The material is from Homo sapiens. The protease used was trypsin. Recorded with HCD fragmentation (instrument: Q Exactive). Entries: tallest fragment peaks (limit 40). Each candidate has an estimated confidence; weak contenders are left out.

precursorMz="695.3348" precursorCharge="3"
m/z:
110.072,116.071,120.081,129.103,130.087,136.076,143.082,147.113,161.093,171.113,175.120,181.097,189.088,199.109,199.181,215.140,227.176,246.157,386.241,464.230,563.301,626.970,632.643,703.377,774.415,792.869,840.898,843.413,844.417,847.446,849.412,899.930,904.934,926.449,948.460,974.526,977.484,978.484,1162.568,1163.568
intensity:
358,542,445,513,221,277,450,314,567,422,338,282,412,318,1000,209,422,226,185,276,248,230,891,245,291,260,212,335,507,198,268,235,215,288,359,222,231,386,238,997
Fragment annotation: y1 +K = 147.113, y14++ = 792.869, y15++ +L = 849.412, y16++ +T = 899.930, y17++ +P = 948.460, y17+++ = 632.643, b2 +ST = 189.088, b8 = 847.446, y1-H2O = 129.103, y1-NH3 = 130.087, y15-NH3++ = 840.898, a2 = 161.093, imm(F) = 120.081
Top hit: STPTLTVFPPSTEELQGNK with a calcium ion in place of two protons (+37.947 Da) (unlocalised) [low]